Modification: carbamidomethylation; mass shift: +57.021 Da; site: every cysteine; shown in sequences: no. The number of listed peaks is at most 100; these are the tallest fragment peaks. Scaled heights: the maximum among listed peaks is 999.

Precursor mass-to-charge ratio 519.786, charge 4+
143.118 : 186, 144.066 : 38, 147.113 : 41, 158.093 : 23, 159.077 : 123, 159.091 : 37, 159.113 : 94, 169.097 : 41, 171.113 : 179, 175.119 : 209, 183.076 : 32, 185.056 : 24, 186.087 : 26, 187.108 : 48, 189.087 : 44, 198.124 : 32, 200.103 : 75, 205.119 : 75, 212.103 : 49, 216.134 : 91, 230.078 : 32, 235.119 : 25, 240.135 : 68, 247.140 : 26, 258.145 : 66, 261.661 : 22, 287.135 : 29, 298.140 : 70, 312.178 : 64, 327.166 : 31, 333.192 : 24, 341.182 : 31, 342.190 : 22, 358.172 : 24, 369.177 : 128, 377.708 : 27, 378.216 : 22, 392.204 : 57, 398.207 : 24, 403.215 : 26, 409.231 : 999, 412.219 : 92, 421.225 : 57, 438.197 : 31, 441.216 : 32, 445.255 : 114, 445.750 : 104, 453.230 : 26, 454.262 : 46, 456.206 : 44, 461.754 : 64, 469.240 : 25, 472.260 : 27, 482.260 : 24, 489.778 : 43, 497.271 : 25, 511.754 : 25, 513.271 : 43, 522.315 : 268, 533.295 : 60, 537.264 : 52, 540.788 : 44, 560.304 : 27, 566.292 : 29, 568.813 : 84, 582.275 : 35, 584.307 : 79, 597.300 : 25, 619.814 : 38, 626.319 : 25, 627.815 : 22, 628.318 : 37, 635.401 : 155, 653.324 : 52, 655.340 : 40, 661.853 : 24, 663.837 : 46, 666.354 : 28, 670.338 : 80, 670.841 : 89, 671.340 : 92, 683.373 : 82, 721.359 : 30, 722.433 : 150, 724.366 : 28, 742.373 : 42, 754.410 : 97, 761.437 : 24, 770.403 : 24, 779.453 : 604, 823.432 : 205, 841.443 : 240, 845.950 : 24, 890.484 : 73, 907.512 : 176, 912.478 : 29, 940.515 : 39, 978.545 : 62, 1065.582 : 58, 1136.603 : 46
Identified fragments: 143.12: a2; 158.09: y1-NH3; 159.08: int. AS; 159.11: int. SV-CO; 169.10: int. PA; 171.11: b2; 175.12: y1; 186.09: int. QG; 187.11: int. SV; 198.12: int. SK-H2O; 200.10: int. AQ; 205.12: y3++; 216.13: int. SK; 235.12: int. PH; 240.14: b3-H2O; 258.15: b3; 261.66: y4++; 287.14: int. SAQ; 298.14: int. PAE; 312.18: y2; 342.19: b7++; 358.17: int. ASAQ; 369.18: int. PAEA; 377.71: b8++; 378.22: b8++ M+1; 392.20: y3-NH3; 409.23: y3; 412.22: b9-H2O++; 421.23: b9++; 445.26: y8-H2O++; 445.75: y8-NH3++; 454.26: y8++; 456.21: int. PAEAS; 461.75: b10-H2O++; 489.78: y9++; 497.27: b11-H2O++; 522.32: y4; 533.30: y10++; 540.79: b12-H2O++; 560.30: y11-NH3++; 568.81: y11++; 635.40: y5; 683.37: b7; 722.43: y6; 754.41: b8; 761.44: y7-H2O; 779.45: y7; 823.43: b9-H2O; 841.44: b9; 845.95: y17++; 890.48: y8-NH3; 907.51: y8; 940.52: b10; 978.55: y9; 1065.58: y10
Ranking:
1) VASKPAEASVASAQGSLLPHR	secure, 99%
Modifications: none
Molecular formula: C89H150N28O29
Monoisotopic mass: 2075.1124 Da
Bonds covered: 17 of 20
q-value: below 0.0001
Species: Photorhabdus laumondii
Residues the ladder does not order: V1-A2, P5-E7

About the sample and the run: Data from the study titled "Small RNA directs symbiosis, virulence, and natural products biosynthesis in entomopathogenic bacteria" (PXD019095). Organism of origin: Photorhabdus laumondii. Protein cleavage by trypsin. Instrument = Q Exactive.